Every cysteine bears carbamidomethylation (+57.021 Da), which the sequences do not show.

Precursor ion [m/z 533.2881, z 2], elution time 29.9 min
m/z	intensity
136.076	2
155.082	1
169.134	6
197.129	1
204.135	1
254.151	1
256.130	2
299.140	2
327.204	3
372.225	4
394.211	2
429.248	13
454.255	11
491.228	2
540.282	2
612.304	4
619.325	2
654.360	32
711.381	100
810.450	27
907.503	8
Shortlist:
- TGPVGPQGPAGK - very strong
PTMs: none | Elemental formula: C46H76N14O15 | Bonds covered: 7 of 11 | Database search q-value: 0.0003 | Protein match: Collagen alpha-1(XI) chain (COL11A1, P12107) | Location: 1392-1403 | Neutral mass: 1064.562 Da
Identified fragments: internal GP (155.08) | internal PV-CO (169.13) | internal PV (197.13) | y2+ (204.14) | internal GPV (254.15) | b3+ (256.13) | y4+ (372.23) | b5-H2O+ (394.21) | y5+ (429.25) | y10++ (454.26) | y6-NH3+ (540.28) | b7-H2O+ (619.33) | y7+ (654.36) | y8+ (711.38) | y9+ (810.45) | y10+ (907.50)

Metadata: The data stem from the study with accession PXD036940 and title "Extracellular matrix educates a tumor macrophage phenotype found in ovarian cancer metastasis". Taxonomy: Homo sapiens. Decellularized tissue sections; ECM enriched, solubilized in 8 M urea, reduced, alkylated, Lys-C and trypsin digested; label-free nanoUPLC-MS/MS (Orbitrap), Mascot search. Recorded for this sample: clinical group: ovarian cancer metastasis; extract: ECM enrichment, urea solubilization, trypsin digest. Digestion protease: trypsin. Recorded on Q Exactive.